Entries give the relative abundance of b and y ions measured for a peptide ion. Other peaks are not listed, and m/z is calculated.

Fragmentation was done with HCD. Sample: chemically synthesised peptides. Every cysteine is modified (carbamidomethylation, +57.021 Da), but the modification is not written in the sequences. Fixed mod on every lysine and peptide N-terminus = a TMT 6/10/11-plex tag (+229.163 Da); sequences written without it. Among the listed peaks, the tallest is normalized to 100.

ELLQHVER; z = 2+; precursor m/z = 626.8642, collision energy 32
{1078.6094, 47} (b7)
{949.5668, 19} (b6)
{894.5156, 44} (y7)
{850.4984, 35} (b5)
{781.4315, 28} (y6)
{713.4395, 86} (b4)
{668.3475, 19} (y5)
{585.3809, 33} (b3)
{540.2889, 28} (y4)
{539.8083, 35} (b7(2+))
{475.2870, 33} (b6(2+))
{472.2969, 30} (b2)
{425.7528, 70} (b5(2+))
{403.2299, 9} (y3)
{359.2128, 44} (b1)
{304.1616, 9} (y2)
{175.1190, 100} (y1)

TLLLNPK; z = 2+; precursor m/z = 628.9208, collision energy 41
{926.6236, 3} (y6)
{813.5396, 5} (y5)
{784.5130, 19} (b5)
{700.4555, 10} (y4)
{670.4701, 26} (b4)
{587.3714, 18} (y3)
{557.3860, 63} (b3)
{473.3285, 100} (y2)
{444.3019, 64} (b2)
{376.2757, 27} (y1)
{331.2179, 50} (b1)

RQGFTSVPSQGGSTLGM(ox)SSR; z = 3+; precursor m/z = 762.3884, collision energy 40
{1280.5900, 6} (y13)
{1189.6527, 7} (b9)
{1183.5372, 9} (y12)
{1096.5051, 5} (y11)
{1005.5679, 36} (b7)
{968.4466, 20} (y10)
{950.4469, 2} (y19(2+))
{911.4251, 6} (y9)
{906.4995, 73} (b6)
{895.4733, 2} (b16(2+))
{854.4036, 4} (y8)
{819.4675, 14} (b5)
{810.4206, 5} (b14(2+))
{767.3716, 7} (y7)
{759.8967, 4} (b13(2+))
{718.4198, 5} (b4)
{716.3807, 7} (b12(2+))
{687.8700, 5} (b11(2+))
{666.3239, 9} (y6)
{659.3593, 7} (b10(2+))
{595.3300, 9} (b9(2+))
{571.3514, 4} (b3)
{553.2399, 22} (y5)
{551.8140, 9} (b8(2+))
{514.3299, 3} (b2)
{503.2876, 31} (b7(2+))
{496.2184, 4} (y4)
{453.7534, 100} (b6(2+))
{410.2374, 28} (b5(2+))
{386.2713, 15} (b1)
{359.7135, 7} (b4(2+))
{349.1830, 20} (y3)
{286.1793, 3} (b3(2+))
{262.1510, 18} (y2)
{257.6686, 3} (b2(2+))
{193.6393, 2} (b1(2+))
{175.1190, 34} (y1)

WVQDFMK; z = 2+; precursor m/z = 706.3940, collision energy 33
{1036.5123, 18} (b6)
{996.5386, 61} (y6)
{905.4719, 19} (b5)
{897.4702, 53} (y5)
{769.4116, 35} (y4)
{758.4034, 90} (b4)
{654.3846, 100} (y3)
{643.3765, 25} (b3)
{515.3179, 57} (b2)
{507.3162, 24} (y2)
{416.2495, 95} (b1)
{376.2757, 51} (y1)

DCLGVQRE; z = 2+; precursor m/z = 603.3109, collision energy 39
{902.4603, 13} (b6)
{861.4247, 45} (y7)
{774.4017, 39} (b5)
{701.3940, 9} (y6)
{675.3333, 100} (b4)
{618.3119, 24} (b3)
{588.3100, 17} (y5)
{531.2885, 4} (y4)
{529.7844, 19} (b7(2+))
{505.2278, 46} (b2)
{432.2201, 8} (y3)
{345.1971, 57} (b1)
{304.1616, 12} (y2)
{148.0604, 14} (y1)

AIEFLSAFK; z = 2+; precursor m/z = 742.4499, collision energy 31
{1183.6924, 57} (y8)
{1108.6240, 26} (b8)
{1070.6084, 77} (y7)
{961.5556, 37} (b7)
{941.5658, 71} (y6)
{890.5185, 39} (b6)
{803.4865, 75} (b5)
{794.4974, 59} (y5)
{690.4024, 74} (b4)
{681.4133, 100} (y4)
{594.3813, 45} (y3)
{543.3340, 93} (b3)
{523.3442, 48} (y2)
{414.2914, 70} (b2)
{376.2757, 60} (y1)
{301.2073, 86} (b1)

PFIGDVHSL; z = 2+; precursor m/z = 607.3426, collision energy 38
{858.4922, 37} (b6)
{759.4238, 100} (b5)
{644.3969, 4} (b4)
{587.3754, 7} (b3)
{541.7952, 6} (b8(2+))
{498.2792, 8} (b7(2+))
{474.2914, 11} (b2)
{455.2613, 3} (y4)
{356.1928, 10} (y3)
{219.1339, 3} (y2)
{132.1019, 2} (y1)
{110.0706, 83} (Imm-H)

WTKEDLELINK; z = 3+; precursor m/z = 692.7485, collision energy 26
{958.6135, 41} (y6)
{850.9848, 9} (b10(2+))
{845.5294, 5} (y5)
{830.9979, 9} (y10(2+))
{793.9633, 32} (b9(2+))
{737.4213, 32} (b8(2+))
{716.4868, 9} (y4)
{680.8793, 32} (b7(2+))
{616.3580, 14} (b6(2+))
{603.4027, 14} (y3)
{559.8160, 100} (b5(2+))
{502.3025, 9} (b4(2+))
{490.3187, 23} (y2)
{376.2757, 9} (y1)

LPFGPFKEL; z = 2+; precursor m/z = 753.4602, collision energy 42
{1163.6663, 36} (y8)
{1066.6134, 11} (y7)
{919.5450, 31} (y6)
{888.5181, 1} (b6)
{862.5236, 20} (y5)
{765.4708, 6} (y4)
{687.9129, 1} (b8(2+))
{644.3969, 8} (b4)
{623.3916, 2} (b7(2+))
{618.4024, 19} (y3)
{587.3754, 8} (b3)
{582.3367, 1} (y8(2+))
{460.2762, 2} (y6(2+))
{440.3070, 6} (b2)
{431.7654, 4} (y5(2+))
{343.2543, 100} (b1)

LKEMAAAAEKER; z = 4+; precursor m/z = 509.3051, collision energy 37
{1074.6105, 3} (y8)
{1003.5734, 8} (y7)
{932.5363, 5} (y6)
{861.4991, 61} (y5)
{846.4794, 3} (y11(2+))
{790.4620, 3} (y4)
{687.3968, 26} (b9(2+))
{667.8504, 13} (y10(2+))
{661.4194, 5} (y3)
{622.8755, 26} (b8(2+))
{620.7004, 100} (b11(3+))
{603.3291, 24} (y9(2+))
{587.3569, 42} (b7(2+))
{577.6862, 34} (b10(3+))
{564.6553, 32} (y11(3+))
{551.8384, 63} (b6(2+))
{537.8089, 21} (y8(2+))
{516.3198, 50} (b5(2+))
{502.2903, 16} (y7(2+))
{480.8013, 34} (b4(2+))
{431.2532, 3} (y5(2+))
{415.2810, 45} (b3(2+))
{350.7597, 13} (b2(2+))
{343.2543, 24} (b1)
{331.2133, 39} (y3(2+))
{175.1190, 89} (y1)

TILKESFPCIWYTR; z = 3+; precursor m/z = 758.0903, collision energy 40
{1715.8777, 3} (y11)
{1534.8704, 2} (b9)
{1358.6198, 35} (y10)
{1277.7870, 11} (b7)
{1229.5771, 52} (y9)
{1142.5452, 26} (y8)
{1130.7185, 9} (b6)
{1049.5760, 10} (b13(2+))
{1043.6865, 9} (b5)
{995.4767, 100} (y7)
{971.5266, 14} (y13(2+))
{917.5205, 4} (b11(2+))
{914.9845, 18} (y12(2+))
{914.6439, 4} (b4)
{898.4240, 23} (y6)
{858.4425, 16} (y11(2+))
{824.4808, 23} (b10(2+))
{767.9388, 77} (b9(2+))
{738.3933, 19} (y5)
{687.9235, 8} (b8(2+))
{639.3971, 94} (b7(2+))
{625.3093, 24} (y4)
{565.8629, 80} (b6(2+))
{557.3860, 42} (b3)
{522.3469, 48} (b5(2+))
{498.2420, 2} (y7(2+))
{457.8256, 25} (b4(2+))
{444.3019, 59} (b2)
{439.2299, 20} (y3)
{331.2179, 77} (b1)
{276.1666, 18} (y2)
{175.1190, 76} (y1)